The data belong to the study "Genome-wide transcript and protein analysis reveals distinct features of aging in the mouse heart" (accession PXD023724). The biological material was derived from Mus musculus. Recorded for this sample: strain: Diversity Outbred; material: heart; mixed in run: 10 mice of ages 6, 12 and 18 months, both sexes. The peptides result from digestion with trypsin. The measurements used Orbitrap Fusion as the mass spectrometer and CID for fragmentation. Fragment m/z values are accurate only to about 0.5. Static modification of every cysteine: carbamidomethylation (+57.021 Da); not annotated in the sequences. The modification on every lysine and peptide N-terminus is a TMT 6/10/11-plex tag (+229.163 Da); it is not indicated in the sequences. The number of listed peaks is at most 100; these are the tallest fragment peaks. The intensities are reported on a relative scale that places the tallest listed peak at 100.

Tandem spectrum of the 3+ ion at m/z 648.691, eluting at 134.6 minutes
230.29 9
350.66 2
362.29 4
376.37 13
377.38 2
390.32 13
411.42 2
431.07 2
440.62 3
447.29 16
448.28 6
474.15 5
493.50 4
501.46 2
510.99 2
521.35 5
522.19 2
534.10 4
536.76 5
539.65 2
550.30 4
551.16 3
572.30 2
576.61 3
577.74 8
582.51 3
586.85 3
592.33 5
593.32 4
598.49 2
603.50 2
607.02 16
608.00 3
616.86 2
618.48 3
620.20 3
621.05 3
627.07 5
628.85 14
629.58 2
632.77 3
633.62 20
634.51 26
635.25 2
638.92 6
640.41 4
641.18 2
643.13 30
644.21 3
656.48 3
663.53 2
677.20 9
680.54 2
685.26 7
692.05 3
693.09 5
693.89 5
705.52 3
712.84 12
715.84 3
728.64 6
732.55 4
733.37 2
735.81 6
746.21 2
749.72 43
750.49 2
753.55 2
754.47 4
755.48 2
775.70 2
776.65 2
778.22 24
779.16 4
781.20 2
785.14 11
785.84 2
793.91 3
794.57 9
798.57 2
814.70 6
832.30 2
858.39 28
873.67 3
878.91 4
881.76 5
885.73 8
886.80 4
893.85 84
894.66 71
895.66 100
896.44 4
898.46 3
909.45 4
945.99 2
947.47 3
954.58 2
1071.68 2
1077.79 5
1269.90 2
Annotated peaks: 376.37 [y1 +K], 447.29 [y2 +A], 754.47 [y5 +VGE(na)], 677.20 [y11(2+)], 712.84 [y12(2+) +A], 778.22 [y13(2+) +M], 390.32 [b1 +C], 521.35 [b2 +M], 592.33 [b3 +A], 705.52 [b4 +L], 1077.79 [b8], 749.72 [b12(2+)], 785.14 [b13(2+) +A], 362.29 [a1], 643.13 [precursor-H2O(3+)], 377.38 [y1 13C], 448.28 [y2 13C], 755.48 [y5 13C]
Plausible peptides:
1. CMALSTAILVGEAK and a sodium ion in place of a proton (+21.982 Da), position not fixed by the fragments	90%
Protein match: Methylmalonate-semialdehyde/malonate-semialdehyde dehydrogenase [acylating], mitochondrial (Aldh6a1, Q9EQ20)
Protein positions: 317-330
Precursor neutral mass: 1943.051 Da